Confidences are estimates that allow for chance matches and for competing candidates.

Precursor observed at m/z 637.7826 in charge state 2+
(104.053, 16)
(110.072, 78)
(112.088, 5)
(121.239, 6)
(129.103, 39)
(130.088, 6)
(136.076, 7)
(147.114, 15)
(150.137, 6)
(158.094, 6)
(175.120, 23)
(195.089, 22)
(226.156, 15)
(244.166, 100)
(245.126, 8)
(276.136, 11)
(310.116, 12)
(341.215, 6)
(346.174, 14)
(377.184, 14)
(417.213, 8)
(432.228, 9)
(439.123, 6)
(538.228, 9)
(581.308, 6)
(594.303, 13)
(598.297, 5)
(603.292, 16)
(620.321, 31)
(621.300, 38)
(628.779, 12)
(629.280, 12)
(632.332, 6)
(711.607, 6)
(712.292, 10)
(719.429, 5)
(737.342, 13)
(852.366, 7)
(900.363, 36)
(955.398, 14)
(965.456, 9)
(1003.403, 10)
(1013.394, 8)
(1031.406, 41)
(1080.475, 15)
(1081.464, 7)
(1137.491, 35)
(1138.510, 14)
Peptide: HGDLDSSMGMPK
Confidence in the match: 99%
Monoisotopic mass: 1273.5431 Da; Protein: Cytochrome C (C3Y92_05095, A0A4P6HHP7); Protein positions: 227-238
Assignments: 104.053 Imm-M; 110.072 Imm-H; 129.103 y1-H2O; 130.088 y1-NH3; 147.114 y1; 195.089 b2; 226.156 y2-H2O; 244.166 y2; 310.116 b3; 432.228 y4; 538.228 b5; 628.779 prec-H2O++; 629.280 prec-NH3++; 712.292 b7; 737.342 y7; 852.366 y8; 900.363 b9; 965.456 y9; 1003.403 a10; 1013.394 b10-H2O; 1031.406 b10; 1080.475 y10; 1137.491 y11

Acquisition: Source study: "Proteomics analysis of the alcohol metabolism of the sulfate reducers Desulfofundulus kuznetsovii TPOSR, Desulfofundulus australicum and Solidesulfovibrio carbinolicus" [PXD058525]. The sample: material: cells; genotype: wild type; treatment: electron donor: methanol; dose: 20 mM; medium: sulfate basal medium with cobalt and vitamin B12; time: mid-exponential phase. Enzyme used for proteolysis: trypsin. The fragmentation method was HCD, and the measurements were made on Orbitrap Exploris 480.